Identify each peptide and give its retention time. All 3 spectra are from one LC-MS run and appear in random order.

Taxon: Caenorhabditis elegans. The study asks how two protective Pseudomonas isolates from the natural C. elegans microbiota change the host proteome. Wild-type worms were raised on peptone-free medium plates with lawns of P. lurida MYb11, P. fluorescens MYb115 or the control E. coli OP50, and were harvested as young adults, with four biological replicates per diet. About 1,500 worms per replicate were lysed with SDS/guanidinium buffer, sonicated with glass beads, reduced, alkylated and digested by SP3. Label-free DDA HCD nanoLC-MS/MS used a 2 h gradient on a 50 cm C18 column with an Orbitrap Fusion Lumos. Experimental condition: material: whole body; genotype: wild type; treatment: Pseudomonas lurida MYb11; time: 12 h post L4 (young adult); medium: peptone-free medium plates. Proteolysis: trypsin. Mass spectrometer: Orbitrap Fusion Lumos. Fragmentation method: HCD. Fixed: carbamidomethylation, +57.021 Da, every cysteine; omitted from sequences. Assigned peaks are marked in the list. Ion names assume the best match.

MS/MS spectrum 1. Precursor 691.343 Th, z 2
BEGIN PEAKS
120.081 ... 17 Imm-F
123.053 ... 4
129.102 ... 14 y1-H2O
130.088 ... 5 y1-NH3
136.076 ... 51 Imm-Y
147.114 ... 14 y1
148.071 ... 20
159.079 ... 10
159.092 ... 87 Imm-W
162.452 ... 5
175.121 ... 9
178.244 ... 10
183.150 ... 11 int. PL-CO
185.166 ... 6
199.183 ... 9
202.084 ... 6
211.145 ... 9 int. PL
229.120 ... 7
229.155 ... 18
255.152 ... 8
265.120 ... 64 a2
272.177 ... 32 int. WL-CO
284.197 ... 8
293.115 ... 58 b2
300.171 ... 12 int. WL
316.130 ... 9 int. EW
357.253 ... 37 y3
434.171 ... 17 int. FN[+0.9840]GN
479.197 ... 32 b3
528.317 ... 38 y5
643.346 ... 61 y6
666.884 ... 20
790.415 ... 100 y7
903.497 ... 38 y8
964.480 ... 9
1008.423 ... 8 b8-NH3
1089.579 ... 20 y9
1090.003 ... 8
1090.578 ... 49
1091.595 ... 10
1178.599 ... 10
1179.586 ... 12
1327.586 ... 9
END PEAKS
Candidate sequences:
  YEWLFN[+0.9840]GNPLK (near certain, 99%)
Recorded at 141.4 min

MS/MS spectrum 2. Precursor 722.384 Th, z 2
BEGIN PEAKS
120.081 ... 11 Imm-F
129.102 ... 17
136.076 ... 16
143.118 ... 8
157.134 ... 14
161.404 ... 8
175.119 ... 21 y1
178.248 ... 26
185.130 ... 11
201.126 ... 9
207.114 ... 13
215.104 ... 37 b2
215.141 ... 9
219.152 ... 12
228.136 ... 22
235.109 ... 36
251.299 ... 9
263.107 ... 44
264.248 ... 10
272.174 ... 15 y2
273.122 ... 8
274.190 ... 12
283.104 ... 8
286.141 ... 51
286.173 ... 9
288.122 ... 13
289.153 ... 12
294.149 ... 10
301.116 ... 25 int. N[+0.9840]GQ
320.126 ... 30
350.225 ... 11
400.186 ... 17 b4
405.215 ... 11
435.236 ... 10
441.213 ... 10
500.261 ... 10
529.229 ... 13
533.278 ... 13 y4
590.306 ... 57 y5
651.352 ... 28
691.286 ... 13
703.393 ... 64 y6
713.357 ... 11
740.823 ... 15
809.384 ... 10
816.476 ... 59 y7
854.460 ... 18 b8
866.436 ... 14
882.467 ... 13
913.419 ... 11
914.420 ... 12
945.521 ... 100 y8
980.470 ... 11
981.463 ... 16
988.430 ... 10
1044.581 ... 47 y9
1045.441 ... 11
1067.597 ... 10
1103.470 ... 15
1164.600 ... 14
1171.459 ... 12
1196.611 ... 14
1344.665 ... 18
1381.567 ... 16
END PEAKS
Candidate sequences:
  VN[+0.9840]GQVEILGFNPR (near certain, 98%)
Recorded at 121.0 min

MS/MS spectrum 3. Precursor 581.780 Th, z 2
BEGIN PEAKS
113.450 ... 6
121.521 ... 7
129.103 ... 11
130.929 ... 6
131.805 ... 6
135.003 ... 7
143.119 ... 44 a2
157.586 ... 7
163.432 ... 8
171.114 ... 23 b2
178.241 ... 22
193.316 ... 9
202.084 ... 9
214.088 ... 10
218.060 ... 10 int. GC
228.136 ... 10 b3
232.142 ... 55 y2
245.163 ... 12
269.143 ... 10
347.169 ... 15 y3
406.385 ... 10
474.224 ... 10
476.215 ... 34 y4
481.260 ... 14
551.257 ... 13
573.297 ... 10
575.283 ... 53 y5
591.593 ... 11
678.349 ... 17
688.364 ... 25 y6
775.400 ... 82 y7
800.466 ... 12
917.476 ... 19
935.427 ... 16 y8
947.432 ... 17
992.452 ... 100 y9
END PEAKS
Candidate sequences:
  AVGCSIVEN[+0.9840]GR (near certain, 99%)
Recorded at 56.4 min